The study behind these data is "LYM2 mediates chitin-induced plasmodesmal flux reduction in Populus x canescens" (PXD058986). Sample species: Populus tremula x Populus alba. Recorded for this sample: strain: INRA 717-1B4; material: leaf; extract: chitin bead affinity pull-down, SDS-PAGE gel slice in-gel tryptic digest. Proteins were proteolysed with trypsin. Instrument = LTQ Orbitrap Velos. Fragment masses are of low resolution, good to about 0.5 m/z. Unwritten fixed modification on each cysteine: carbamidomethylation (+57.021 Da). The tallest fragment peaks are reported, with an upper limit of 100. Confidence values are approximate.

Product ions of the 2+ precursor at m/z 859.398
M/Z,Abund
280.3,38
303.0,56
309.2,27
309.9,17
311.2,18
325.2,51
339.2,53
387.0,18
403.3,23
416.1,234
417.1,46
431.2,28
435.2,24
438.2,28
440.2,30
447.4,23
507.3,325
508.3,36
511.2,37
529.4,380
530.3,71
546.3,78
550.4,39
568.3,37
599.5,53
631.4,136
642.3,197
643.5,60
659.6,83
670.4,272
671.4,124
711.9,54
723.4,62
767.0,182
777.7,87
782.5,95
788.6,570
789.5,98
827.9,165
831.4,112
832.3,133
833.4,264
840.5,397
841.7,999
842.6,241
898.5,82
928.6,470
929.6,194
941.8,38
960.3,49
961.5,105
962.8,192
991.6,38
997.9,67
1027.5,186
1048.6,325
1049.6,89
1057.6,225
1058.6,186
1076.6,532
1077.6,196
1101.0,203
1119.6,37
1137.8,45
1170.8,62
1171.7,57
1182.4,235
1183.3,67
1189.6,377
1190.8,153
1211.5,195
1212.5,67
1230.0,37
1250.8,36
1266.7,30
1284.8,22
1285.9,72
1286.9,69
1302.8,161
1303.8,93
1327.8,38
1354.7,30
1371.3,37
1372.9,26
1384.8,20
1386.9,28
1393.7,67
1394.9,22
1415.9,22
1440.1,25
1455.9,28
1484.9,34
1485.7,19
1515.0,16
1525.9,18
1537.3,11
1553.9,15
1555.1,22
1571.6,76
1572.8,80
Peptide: [Formyl]-NCIIIDQYYCLSK
Match confidence: 90%
Monoisotopic mass: 1716.7851 Da; Intensity explained: 44%; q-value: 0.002; Residues whose order the peaks leave open: C10-S12
Ion assignments: {"y12^2+": 788.6, "y8": 1076.6, "b4": 529.4, "y9": 1189.6, "y4": 507.3, "b8": 1048.6, "y5": 670.4, "y6": 833.4, "b3": 416.1, "b5": 642.3, "y8 M+1": 1077.6, "b9": 1211.5, "y10": 1302.8, "y9 M+1": 1190.8, "y5 M+1": 671.4, "y7": 961.5, "y10 M+1": 1303.8, "b8 M+1": 1049.6, "b12 M+1": 1572.8, "b12": 1571.6, "b4 M+1": 530.3, "b9 M+1": 1212.5, "b5 M+1": 643.5, "b2": 303.0, "b3 M+1": 417.1, "b4-18": 511.2, "y4 M+1": 508.3, "y11": 1415.9}